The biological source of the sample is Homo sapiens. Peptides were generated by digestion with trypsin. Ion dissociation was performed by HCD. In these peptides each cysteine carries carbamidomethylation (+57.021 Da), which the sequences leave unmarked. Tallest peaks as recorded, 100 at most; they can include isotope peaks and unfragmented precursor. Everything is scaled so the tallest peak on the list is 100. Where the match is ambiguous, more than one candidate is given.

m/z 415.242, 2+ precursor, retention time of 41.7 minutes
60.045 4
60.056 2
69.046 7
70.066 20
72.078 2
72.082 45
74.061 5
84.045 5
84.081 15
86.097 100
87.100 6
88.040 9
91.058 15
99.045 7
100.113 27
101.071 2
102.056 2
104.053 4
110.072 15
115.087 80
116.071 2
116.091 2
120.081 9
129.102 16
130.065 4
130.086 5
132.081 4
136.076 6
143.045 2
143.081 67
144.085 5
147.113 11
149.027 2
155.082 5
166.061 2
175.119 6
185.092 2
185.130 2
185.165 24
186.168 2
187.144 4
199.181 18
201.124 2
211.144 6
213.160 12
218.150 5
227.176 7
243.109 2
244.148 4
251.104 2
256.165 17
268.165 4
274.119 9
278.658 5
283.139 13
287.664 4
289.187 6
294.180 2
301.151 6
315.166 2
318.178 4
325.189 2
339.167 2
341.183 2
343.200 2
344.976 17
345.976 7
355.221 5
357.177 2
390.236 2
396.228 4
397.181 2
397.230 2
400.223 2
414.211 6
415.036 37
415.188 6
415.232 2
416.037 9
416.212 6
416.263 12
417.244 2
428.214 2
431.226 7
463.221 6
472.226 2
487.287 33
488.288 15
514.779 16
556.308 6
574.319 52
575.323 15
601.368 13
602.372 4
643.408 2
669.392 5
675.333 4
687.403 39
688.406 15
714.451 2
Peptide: (carb)-VLSPTAAK 99%
Elemental formula: C36H64N10O12; Monoisotopic mass: 828.4705 Da; Bond coverage: 7 of 7; Residues the ladder does not order: none
Marked peaks: Imm-L/I (86.097); a1 (115.087); b1 (143.081); y6 (574.319); Imm-V (72.082); y7 (687.403); y5 (487.287); Imm-P (70.066); b2 (256.165); y1-H2O (129.102); y6 13C (575.323); y5 13C (488.288); y7 13C (688.406); Imm-K-NH3 (84.081); y1 (147.113); y3 (289.187); Imm-L/I 13C (87.100); y6-H2O (556.308); y7-H2O (669.392); b1 13C (144.085); y6-H2O 2+ (278.658); y2 (218.150); y1-NH3 (130.086); Imm-T (74.061); Imm-S (60.045); y6 2+ (287.664); y5 2+ (244.148); int. SPTA (357.177); a1 13C (116.091); int. PTAA (341.183); b3 (343.200); int. SP (185.092); y2-NH3 (201.124); y4 (390.236); b3-H2O (325.189)